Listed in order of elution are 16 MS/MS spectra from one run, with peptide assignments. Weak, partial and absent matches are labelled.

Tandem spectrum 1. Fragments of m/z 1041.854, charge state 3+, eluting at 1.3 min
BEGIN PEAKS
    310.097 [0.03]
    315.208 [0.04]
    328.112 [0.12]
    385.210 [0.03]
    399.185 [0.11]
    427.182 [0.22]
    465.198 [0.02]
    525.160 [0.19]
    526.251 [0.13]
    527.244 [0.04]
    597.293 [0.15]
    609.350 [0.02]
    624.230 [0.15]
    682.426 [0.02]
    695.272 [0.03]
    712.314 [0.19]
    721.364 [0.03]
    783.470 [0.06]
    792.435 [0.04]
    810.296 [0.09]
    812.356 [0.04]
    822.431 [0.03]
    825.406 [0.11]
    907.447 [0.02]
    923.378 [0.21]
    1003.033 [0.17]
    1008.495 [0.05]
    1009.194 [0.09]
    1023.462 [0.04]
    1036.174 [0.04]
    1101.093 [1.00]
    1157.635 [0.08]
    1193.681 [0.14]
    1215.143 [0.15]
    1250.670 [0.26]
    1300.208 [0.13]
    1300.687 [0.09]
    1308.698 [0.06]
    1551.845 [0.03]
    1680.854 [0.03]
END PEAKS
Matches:
* [Acetyl]-ST[Phospho]DVVADIPVPQVEATADPVVDTPAAKPAK | 0.50
* [Acetyl]-S[Phospho]TDVVADIPVPQVEATADPVVDTPAAKPAK | 0.40
The doubt is over which residue is modified.
Peak annotations under the best match:
y3	315.208
b3-H3PO4	328.112
internal-DVVA	385.210
b4-H3PO4	427.182
b4	525.160
b5-H3PO4	526.251
b6-H3PO4	597.293
b5	624.230
y7	682.426
b6	695.272
b7-H3PO4	712.314
y8	783.470
b7	810.296
b8-H3PO4	825.406
b8	923.378
y20++	1003.033
p-H3PO4+++	1009.194
p-NH3+++	1036.174
y22++	1101.093
y23++	1157.635
y12	1193.681
y24++	1215.143
y25++	1250.670
y26++	1300.208
y13	1308.698
y16	1551.845
y17	1680.854

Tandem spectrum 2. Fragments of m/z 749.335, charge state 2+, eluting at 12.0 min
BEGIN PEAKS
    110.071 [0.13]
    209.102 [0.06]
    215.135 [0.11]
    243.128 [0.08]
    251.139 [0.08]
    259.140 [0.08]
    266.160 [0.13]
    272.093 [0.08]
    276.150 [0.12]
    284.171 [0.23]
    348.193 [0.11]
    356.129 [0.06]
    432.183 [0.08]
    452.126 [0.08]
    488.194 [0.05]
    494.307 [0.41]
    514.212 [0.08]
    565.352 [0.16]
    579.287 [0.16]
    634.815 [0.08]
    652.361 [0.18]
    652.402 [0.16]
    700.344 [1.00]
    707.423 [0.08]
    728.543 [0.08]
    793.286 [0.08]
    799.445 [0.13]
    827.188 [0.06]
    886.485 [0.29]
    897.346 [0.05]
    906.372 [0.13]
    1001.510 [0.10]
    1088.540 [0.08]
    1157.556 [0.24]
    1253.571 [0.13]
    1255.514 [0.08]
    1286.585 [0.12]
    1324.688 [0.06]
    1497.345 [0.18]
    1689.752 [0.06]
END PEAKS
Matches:
* LES[Phospho]SDSFSAPLHK | 0.90
* LESS[Phospho]DSFSAPLHK | 0.10
The doubt is over which residue is modified.
Peak annotations under the best match:
H immonium	110.071
a2	215.135
y2-H2O	266.160
y2	284.171
y4	494.307
b5-H3PO4	514.212
y5	565.352
y11-H3PO4++	579.287
p-H3PO4++	700.344
y7	799.445
y8	886.485
b9-H3PO4	906.372
y9	1001.510
y10	1088.540
y11-H3PO4	1157.556
b12-H3PO4	1253.571
y11	1255.514
y12-H3PO4	1286.585

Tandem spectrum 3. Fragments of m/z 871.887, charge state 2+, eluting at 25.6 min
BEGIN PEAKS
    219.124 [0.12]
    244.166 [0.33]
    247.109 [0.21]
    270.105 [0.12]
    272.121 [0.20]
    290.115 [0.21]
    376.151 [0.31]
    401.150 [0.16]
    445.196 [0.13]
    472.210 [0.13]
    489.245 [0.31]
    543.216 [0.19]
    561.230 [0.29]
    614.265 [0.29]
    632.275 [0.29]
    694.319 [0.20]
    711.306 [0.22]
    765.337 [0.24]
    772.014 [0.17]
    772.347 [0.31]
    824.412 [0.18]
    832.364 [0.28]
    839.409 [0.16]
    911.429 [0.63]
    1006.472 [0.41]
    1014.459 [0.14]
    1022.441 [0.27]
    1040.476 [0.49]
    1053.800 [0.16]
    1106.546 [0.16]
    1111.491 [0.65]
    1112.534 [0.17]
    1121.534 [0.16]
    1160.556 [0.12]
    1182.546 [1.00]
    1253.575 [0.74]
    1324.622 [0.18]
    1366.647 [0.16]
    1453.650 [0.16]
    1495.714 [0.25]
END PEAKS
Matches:
* SMAEAAAAESLQAST[Phospho]PK | 0.70
* SMAEAAAAESLQAS[Phospho]TPK | 0.30
The doubt is over which residue is modified.
Peak annotations under the best match:
y2	244.166
b3	290.115
b4-H2O	401.150
b6-H2O	543.216
b6	561.230
b7-H2O	614.265
b7	632.275
y6	711.306
b9	832.364
y8	911.429
b11-H2O	1014.459
y9-H2O	1022.441
y9	1040.476
y10	1111.491
y11	1182.546
y12	1253.575
y13	1324.622
y14	1453.650

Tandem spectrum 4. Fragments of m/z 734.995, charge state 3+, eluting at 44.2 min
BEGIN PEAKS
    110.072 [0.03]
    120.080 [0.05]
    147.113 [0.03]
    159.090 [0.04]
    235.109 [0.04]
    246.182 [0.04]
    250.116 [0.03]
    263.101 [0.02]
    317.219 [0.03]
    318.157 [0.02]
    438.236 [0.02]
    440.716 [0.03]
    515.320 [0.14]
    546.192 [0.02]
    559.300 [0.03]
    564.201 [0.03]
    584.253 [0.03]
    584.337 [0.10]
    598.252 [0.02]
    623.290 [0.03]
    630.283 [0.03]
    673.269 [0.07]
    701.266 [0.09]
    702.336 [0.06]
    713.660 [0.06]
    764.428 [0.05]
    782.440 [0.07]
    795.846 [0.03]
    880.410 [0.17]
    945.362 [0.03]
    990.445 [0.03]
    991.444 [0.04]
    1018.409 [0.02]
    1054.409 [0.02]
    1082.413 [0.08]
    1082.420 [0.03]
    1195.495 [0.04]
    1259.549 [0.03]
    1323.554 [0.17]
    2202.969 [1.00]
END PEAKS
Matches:
* FDWDHPM[Oxidation]HLQPTS[Phospho]PTAVK | 0.98
Peak annotations:
H immonium	110.072
F immonium	120.080
y1	147.113
W immonium	159.090
a2	235.109
y2	246.182
b2	263.101
y3	317.219
y8++	440.716
y5	515.320
b4-H2O	546.192
b4	564.201
y6-H3PO4	584.337
b9++	598.252
a5	673.269
b5	701.266
p-H3PO4+++	702.336
p-CH4SO+++	713.660
y8-H3PO4	782.440
b13-H3PO4++	795.846
y8	880.410
b7	945.362
y9-NH3	991.444
b8-CH4SO	1018.409
b8	1082.413
b9	1195.495
b10-CH4SO	1259.549
b10	1323.554
p	2202.969

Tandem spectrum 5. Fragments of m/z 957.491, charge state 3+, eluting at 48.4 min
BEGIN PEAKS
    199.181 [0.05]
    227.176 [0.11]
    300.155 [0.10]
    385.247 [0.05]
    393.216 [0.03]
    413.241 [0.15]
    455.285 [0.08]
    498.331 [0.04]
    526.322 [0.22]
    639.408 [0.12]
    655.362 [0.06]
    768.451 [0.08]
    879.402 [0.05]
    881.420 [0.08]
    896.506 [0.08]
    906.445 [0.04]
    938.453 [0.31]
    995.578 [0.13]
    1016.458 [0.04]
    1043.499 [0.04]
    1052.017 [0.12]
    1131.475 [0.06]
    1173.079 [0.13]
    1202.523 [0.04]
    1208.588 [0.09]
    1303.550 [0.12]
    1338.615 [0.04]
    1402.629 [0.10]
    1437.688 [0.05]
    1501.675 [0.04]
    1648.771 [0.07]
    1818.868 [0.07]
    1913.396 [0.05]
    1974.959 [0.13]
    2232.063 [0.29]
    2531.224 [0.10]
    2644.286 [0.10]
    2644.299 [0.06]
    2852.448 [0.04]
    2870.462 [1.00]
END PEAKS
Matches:
* IILDAIEQVGGIFVVTADHGNAEDM[Oxidation]VK | 0.99
Peak annotations:
a2	199.181
b2	227.176
internal-LDA	300.155
y3	393.216
internal-ILDA	413.241
b4	455.285
a5	498.331
b5	526.322
b6	639.408
b7	768.451
y8	879.402
y16++	881.420
b8	896.506
y18-CH4SO++	906.445
y18++	938.453
b9	995.578
y9	1016.458
y20-NH3++	1043.499
y20++	1052.017
y10	1131.475
y22++	1173.079
y11	1202.523
y23++	1208.588
y12	1303.550
y13	1402.629
y14	1501.675
y15	1648.771
y17	1818.868
y19	1974.959
y21	2232.063
y24	2531.224
y25	2644.286
p	2870.462

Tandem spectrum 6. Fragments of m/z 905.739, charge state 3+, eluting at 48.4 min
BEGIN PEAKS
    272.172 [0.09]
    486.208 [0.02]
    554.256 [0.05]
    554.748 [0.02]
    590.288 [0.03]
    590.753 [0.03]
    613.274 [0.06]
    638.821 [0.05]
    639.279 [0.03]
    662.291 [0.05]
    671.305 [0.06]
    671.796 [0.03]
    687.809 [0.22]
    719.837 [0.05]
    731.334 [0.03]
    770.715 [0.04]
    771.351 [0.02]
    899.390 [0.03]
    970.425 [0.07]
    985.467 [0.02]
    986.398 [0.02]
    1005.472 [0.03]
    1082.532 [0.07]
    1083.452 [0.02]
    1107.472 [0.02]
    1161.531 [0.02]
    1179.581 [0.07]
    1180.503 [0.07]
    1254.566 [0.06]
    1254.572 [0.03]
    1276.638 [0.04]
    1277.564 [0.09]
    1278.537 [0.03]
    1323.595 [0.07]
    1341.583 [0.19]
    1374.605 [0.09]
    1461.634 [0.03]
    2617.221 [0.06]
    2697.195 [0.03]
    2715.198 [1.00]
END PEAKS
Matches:
* FNDHVSAQAHFSPPPPPSEFSS[Phospho]PR | 0.70
* FNDHVSAQAHFSPPPPPSEFS[Phospho]SPR | 0.15
* FNDHVSAQAHFSPPPPPS[Phospho]EFSSPR | 0.10
The doubt is over which residue is modified.
Peak annotations under the best match:
y2	272.172
b10++	554.256
y11-H3PO4++	590.288
y10++	590.753
b5	613.274
y12-H3PO4++	638.821
y11++	639.279
b12-H2O++	662.291
b12++	671.305
y12++	687.809
b13++	719.837
y13++	731.334
b7	771.351
b8	899.390
b9	970.425
y9-H3PO4	985.467
y8	986.398
y10-H3PO4	1082.532
y9	1083.452
y21-NH3++	1161.531
y11-H3PO4	1179.581
y10	1180.503
b11	1254.566
y12-H3PO4	1276.638
y11	1277.564
b12-H2O	1323.595
b12	1341.583
y12	1374.605
y13	1461.634
p	2715.198

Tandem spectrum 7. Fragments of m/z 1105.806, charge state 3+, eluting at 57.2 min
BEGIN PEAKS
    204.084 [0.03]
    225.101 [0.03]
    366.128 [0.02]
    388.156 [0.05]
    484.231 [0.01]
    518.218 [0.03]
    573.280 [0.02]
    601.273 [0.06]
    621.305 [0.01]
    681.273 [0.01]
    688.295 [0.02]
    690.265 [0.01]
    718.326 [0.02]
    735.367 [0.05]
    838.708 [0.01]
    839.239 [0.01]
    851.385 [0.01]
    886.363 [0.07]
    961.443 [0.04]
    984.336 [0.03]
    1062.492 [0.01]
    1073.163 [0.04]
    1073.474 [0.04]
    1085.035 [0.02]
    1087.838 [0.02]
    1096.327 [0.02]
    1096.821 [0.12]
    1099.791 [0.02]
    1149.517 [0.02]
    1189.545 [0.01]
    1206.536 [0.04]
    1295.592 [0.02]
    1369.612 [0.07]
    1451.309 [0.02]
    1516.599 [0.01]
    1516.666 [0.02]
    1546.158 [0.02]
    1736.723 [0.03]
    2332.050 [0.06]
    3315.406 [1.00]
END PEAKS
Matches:
* SHYGGVSES[Phospho]PPSNSIGYFYGSTPENHSSYK | 0.90
* SHYGGVS[Phospho]ESPPSNSIGYFYGSTPENHSSYK | 0.05
The doubt is over which residue is modified.
Peak annotations under the best match:
b2	225.101
b3	388.156
y4	484.231
a6	573.280
b6	601.273
y5	621.305
b13-H2O++	681.273
b7	688.295
b13++	690.265
y6-NH3	718.326
b17-H3PO4++	851.385
b9-H3PO4	886.363
y8	961.443
b9	984.336
y9	1062.492
p-H3PO4+++	1073.163
p-H2O+++	1099.791
y10	1149.517
y11	1206.536
y12	1369.612
y13	1516.666
y28++	1546.158
y15	1736.723
y21	2332.050
p	3315.406

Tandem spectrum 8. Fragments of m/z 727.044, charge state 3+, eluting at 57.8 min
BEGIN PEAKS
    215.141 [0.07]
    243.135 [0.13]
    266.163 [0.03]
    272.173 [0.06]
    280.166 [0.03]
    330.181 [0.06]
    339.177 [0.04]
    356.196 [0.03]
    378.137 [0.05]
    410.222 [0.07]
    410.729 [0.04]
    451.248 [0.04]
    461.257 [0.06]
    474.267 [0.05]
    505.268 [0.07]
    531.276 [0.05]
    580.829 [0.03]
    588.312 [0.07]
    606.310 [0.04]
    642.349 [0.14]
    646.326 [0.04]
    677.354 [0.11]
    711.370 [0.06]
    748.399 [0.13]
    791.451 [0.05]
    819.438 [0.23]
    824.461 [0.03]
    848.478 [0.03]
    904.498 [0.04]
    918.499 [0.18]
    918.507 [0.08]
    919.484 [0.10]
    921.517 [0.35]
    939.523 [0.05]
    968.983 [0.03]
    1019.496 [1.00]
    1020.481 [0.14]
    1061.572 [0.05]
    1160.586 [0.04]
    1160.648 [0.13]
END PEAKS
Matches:
* LEPPAPAATAAAVPIS[Phospho]PATTPR | 0.90
Peak annotations:
a2	215.141
b2	243.135
y2	272.173
y3-NH3	356.196
y9-H3PO4++	461.257
y4	474.267
y6	642.349
y7-H3PO4	711.370
y8-H3PO4	824.461
b10	919.484
y9-H3PO4	921.517
y20++	968.983
y9	1019.496
b12	1061.572
b13	1160.648

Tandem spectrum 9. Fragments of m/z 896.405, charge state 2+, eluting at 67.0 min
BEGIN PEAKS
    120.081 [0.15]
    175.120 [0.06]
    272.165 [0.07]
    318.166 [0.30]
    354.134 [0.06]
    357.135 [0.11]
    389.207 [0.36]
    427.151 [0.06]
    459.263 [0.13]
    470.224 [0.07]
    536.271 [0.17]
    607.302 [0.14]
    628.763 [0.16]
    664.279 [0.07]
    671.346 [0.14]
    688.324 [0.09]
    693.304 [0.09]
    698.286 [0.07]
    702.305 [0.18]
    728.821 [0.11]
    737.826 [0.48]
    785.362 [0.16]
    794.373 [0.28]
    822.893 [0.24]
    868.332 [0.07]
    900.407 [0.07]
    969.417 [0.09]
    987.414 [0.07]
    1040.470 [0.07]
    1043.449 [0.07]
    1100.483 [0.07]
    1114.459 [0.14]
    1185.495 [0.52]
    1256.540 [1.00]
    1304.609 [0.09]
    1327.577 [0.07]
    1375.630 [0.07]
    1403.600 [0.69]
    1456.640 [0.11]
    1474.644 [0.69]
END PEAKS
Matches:
* TDTGLSDTHDAAAFALGE | 0.90
Peak annotations:
F immonium	120.081
y3	318.166
b4-H2O	357.135
y4	389.207
b5-H2O	470.224
y5	536.271
y6	607.302
b13++	628.763
b14-H2O++	693.304
b14++	702.305
b15-H2O++	728.821
b15++	737.826
b16-H2O++	785.362
b16++	794.373
b17++	822.893
b11	1114.459
b12	1185.495
b13	1256.540
b14	1403.600
b15-H2O	1456.640
b15	1474.644

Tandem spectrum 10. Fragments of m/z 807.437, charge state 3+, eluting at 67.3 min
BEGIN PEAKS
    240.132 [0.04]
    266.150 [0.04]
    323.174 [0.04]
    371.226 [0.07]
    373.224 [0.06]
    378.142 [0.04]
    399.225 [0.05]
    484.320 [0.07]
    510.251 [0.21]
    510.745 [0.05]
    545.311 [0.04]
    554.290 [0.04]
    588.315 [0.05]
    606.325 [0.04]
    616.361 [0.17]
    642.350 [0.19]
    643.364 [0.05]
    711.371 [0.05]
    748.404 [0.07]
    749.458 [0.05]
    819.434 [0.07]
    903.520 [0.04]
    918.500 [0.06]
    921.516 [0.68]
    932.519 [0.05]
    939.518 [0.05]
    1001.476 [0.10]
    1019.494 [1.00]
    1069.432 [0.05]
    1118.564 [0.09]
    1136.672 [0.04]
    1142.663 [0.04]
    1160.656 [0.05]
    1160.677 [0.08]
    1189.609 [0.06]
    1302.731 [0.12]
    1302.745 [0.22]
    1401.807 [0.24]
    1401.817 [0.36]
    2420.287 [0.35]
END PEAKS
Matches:
* LKLEPPAPAATAAAVPIS[Phospho]PATTPR | 0.90
Peak annotations:
internal-PPA	266.150
y3	373.224
internal-PIS[Phospho]	378.142
b4	484.320
y9++	510.251
y5	545.311
b13++	616.361
y6	642.350
b14-NH3++	643.364
y7-H3PO4	711.371
b7	749.458
y9-H3PO4	921.516
y9-H2O	1001.476
y9	1019.494
y10	1118.564
b12-H2O	1142.663
b12	1160.677
y11	1189.609
b14	1302.745
b15	1401.807

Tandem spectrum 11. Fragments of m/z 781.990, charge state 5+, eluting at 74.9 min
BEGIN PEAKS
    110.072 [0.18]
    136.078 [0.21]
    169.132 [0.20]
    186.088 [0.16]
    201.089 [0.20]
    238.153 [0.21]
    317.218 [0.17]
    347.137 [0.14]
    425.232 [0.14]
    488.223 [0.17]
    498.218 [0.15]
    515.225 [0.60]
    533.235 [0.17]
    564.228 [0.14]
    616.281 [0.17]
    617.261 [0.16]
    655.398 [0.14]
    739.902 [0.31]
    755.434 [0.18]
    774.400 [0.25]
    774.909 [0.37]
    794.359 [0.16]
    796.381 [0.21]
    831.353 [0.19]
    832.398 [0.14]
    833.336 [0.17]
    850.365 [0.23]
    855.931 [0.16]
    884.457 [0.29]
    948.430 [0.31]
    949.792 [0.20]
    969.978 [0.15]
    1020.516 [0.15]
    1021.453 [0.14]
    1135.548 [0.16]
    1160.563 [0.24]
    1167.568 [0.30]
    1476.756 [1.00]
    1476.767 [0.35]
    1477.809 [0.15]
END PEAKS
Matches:
* EAANFTSQVIIM[Oxidation]NHPGQIGNGYAPVLDC[Carbamidomethyl]HTSHIAVK | 0.90
Peak annotations:
H immonium	110.072
Y immonium	136.078
internal-AN	186.088
b2	201.089
y3	317.218
b5-H2O	515.225
b5	533.235
b6-H2O	616.281
b6-NH3	617.261
y7	755.434
y14++	774.400
b8-H2O	831.353
y15++	855.931
y16++	884.457
b9	948.430
y18++	969.978
y10	1167.568
y13	1476.767

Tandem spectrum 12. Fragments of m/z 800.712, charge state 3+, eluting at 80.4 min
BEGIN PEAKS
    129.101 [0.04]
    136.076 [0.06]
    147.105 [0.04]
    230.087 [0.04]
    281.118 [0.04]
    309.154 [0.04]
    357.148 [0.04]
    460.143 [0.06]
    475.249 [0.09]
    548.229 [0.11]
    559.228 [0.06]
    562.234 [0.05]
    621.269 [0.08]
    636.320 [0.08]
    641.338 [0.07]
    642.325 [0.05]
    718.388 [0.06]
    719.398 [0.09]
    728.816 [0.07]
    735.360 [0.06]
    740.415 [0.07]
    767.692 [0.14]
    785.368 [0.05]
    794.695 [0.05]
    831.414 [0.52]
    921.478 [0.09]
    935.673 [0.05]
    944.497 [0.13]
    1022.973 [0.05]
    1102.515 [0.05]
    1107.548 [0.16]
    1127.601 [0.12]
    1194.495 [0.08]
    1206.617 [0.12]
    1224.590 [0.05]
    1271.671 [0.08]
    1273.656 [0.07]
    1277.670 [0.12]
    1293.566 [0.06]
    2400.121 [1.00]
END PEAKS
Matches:
* VPC[Carbamidomethyl]SDPLC[Carbamidomethyl]GHAVYLPLSGC[Carbamidomethyl]AAR | 0.90
Peak annotations:
Y immonium	136.076
b5	559.228
b10++	562.234
y6	621.269
b13++	728.816
y21+++	767.692
b14++	785.368
p-H2O+++	794.695
y8	831.414
y17++	921.478
y9	944.497
y20++	1102.515
y10	1107.548
b11	1194.495
y11	1206.617
y12	1277.670
b12	1293.566
p	2400.121

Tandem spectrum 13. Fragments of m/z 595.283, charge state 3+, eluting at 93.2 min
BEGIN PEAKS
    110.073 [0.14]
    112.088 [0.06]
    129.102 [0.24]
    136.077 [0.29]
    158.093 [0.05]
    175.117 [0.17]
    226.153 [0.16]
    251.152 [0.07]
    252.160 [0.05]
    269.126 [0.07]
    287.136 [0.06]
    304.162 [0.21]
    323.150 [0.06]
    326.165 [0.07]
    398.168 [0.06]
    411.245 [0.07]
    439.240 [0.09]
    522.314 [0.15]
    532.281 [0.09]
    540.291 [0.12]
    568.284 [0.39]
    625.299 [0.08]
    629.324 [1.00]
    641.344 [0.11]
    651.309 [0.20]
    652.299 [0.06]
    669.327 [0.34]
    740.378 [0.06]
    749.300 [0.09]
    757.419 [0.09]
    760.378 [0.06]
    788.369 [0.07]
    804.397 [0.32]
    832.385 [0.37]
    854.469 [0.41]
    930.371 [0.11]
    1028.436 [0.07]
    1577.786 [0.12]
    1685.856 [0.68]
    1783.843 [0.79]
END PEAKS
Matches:
* S[Phospho]RGGVETYPKPVEER | 0.99
Peak annotations:
R-NH3 immonium	112.088
Y immonium	136.077
y1-NH3	158.093
y1	175.117
internal-PK	226.153
y2-NH3	287.136
y2	304.162
b5-H3PO4	439.240
y4	532.281
b6-H3PO4	568.284
y5	629.324
b7-H3PO4	669.327
b7-H2O	749.300
y6	757.419
b8-H3PO4	832.385
y7	854.469
b8	930.371
p	1783.843

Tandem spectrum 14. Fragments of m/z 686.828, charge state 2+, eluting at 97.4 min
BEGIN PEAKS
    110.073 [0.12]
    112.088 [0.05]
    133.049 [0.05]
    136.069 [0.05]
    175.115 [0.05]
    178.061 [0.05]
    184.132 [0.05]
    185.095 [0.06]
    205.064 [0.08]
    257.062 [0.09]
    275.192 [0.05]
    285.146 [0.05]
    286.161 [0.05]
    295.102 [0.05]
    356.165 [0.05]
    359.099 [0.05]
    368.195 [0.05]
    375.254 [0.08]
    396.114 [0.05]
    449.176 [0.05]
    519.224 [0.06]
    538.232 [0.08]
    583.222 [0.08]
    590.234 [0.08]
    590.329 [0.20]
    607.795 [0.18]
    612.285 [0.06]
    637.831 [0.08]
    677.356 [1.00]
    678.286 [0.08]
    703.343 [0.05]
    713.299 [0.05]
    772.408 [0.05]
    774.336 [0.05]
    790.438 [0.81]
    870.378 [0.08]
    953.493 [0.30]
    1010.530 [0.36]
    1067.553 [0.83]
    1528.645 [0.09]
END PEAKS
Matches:
* ASM[Oxidation]GGYISSQTVR | 0.99
Peak annotations:
R-NH3 immonium	112.088
internal-M[Oxidation]G	205.064
b6-CH4SO	519.224
b6	583.222
y5	590.329
y11++	607.795
y6	677.356
b7-H2O	678.286
y7	790.438
b9	870.378
y8	953.493
y9	1010.530
y10	1067.553

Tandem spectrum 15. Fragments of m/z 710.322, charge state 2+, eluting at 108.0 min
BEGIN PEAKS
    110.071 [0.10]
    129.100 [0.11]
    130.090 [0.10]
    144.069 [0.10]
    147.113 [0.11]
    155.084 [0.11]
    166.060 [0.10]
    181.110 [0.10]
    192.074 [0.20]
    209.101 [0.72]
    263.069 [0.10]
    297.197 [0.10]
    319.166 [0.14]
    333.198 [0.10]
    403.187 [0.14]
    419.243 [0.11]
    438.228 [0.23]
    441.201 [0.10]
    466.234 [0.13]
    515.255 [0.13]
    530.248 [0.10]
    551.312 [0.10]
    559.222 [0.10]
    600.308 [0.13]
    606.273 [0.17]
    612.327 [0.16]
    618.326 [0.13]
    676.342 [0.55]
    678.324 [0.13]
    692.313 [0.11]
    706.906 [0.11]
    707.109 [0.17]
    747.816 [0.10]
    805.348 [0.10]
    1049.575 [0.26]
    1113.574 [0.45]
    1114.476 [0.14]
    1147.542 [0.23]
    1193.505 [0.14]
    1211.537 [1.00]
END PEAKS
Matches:
* AHPGSLT[Phospho]PM[Oxidation]LGDK | 0.60
* AHPGS[Phospho]LTPM[Oxidation]LGDK | 0.30
The doubt is over which residue is modified.
Peak annotations under the best match:
H immonium	110.071
y1	147.113
a2	181.110
b2	209.101
y3	319.166
y11++	606.273
y6	676.342
p-CH4SO++	678.324
y11-H3PO4	1113.574
y10	1114.476
y11-CH4SO	1147.542
y11-H2O	1193.505
y11	1211.537

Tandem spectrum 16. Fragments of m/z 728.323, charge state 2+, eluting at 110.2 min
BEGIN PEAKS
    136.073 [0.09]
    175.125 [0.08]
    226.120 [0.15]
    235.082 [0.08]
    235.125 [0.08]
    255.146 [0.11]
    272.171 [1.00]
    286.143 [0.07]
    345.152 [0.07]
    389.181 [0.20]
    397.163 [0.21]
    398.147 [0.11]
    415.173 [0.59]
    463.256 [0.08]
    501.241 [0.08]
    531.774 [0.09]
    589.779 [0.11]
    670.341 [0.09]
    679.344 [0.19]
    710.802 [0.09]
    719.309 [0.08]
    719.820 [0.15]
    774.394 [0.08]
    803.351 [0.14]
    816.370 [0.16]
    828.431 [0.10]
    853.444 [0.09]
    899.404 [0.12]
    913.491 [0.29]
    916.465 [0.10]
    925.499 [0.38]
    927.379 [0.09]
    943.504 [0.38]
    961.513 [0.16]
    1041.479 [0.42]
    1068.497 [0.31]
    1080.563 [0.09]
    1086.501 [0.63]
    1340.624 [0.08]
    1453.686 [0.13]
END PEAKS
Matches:
* YNHPQYLST[Phospho]PR | 0.90
* YNHPQYLS[Phospho]TPR | 0.10
The doubt is over which residue is modified.
Peak annotations under the best match:
Y immonium	136.073
internal-PQ	226.120
y2-NH3	255.146
y2	272.171
internal-PQY	389.181
b3-H2O	397.163
b3-NH3	398.147
b3	415.173
y9++	589.779
p-H3PO4++	679.344
p-NH3++	719.820
b6	803.351
y6	816.370
b7-NH3	899.404
y8-H3PO4	943.504
y8	1041.479
y9-H3PO4	1080.563
b9-H3PO4	1086.501

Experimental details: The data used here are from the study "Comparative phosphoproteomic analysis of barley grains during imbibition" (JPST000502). Embryos from imbibed half-grains were extracted in 8 M urea, digested with Lys-C and trypsin, and SDB-XC desalted. Phosphopeptides were enriched by HAMMOC titania tips and analysed by LC-MS/MS on a TripleTOF 5600. Proteolysis: trypsin. Instrument: TripleTOF 5600.